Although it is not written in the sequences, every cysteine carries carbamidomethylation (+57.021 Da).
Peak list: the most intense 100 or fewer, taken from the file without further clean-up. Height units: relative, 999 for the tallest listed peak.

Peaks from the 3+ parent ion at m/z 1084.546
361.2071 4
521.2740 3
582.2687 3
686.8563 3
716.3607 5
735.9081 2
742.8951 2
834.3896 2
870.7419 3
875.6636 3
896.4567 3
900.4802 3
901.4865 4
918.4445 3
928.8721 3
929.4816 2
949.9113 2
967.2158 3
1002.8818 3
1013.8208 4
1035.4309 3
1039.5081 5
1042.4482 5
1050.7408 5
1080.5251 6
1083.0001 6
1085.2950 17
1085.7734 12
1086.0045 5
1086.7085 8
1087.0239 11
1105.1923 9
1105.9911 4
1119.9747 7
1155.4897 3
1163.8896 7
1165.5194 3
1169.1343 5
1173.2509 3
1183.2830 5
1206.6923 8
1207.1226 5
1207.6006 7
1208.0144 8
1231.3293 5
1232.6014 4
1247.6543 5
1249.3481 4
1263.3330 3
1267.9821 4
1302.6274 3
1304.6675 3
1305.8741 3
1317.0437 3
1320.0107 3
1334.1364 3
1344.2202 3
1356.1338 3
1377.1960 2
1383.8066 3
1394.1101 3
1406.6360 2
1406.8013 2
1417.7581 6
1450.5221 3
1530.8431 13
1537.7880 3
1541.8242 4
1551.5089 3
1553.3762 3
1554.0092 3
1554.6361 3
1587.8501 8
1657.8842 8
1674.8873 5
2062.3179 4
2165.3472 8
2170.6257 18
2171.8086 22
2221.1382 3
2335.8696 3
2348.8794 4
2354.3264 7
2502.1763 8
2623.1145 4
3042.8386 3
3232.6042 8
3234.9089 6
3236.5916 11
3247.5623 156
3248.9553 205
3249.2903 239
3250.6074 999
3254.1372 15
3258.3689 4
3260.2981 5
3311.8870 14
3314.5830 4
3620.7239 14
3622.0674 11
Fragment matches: 1530.8431 -> b(13), 1587.8501 -> b(14), 1657.8842 -> b(15)-17, 1417.7581 -> b(12), 1674.8873 -> b(15), 1247.6543 -> b(10), 1232.6014 -> y(22)-18^2+, 521.2740 -> y(4), 1304.6675 -> b(11)
Peptide: HYLDQLNHILGILGSPSQEDLNCIINM(+15.99)K, 0.60 / something else, 0.40

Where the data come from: Sample species: Mus musculus. The digest was prepared with trypsin. The measurements were made on timsTOF Pro. These are deconvoluted peaks, so an ion of higher charge, the precursor included, can appear at its 1+ m/z.